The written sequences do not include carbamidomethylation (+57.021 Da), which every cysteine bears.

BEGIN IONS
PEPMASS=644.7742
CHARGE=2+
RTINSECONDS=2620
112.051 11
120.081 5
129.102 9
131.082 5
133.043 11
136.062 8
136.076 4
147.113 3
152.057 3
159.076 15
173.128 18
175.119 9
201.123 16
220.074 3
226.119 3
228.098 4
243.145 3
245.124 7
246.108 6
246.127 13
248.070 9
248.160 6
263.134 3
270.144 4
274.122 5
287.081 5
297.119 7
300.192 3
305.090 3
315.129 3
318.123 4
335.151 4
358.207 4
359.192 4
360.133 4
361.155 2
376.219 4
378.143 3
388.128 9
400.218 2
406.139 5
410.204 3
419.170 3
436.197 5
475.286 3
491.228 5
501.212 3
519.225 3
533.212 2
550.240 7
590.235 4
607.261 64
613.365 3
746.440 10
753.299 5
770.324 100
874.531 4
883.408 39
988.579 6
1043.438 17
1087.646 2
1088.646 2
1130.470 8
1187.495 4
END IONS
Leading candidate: TGSCLYGNTCR (confident)
Chemical formula: C50H81N17O19S2
Bond coverage: 10 of 10
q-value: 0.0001
Organism: Mus musculus
Neutral mass: 1287.534 Da
Residues the ladder does not order: none
Matched peaks:
ion	m/z
a2	131.08
C(cam) immonium	133.04
Y immonium	136.08
b2	159.08
y1	175.12
SC-CO internal	220.07
b3-H2O	228.10
b3	246.11
CL-CO internal	246.13
SC internal	248.07
CL internal	274.12
GSC-H2O internal	287.08
GSC internal	305.09
y2-NH3	318.12
y2	335.15
SCL internal	361.16
a4	378.14
b4-H2O	388.13
b4	406.14
y3-NH3	419.17
y3	436.20
a5	491.23
b5-H2O	501.21
b5	519.23
y4-NH3	533.21
y4	550.24
y5-NH3	590.24
y5	607.26
y6-NH3	753.30
y6	770.32
y7	883.41
y8	1043.44
y9	1130.47
y10	1187.50
Likely also present: SLVNKGTLVQTK/2 at m/z 644.39, with y1 147.11, b2 201.12, y2 248.16, b3 300.19, y3 376.22, y4 475.29, y7 746.44, y8 874.53, y9 988.58, y10 1087.65

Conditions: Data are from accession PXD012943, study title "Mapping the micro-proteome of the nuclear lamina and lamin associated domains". Sample source (organism): Mus musculus. The peptides come from proteins digested with trypsin. Instrument: LTQ Orbitrap (fragmentation by HCD).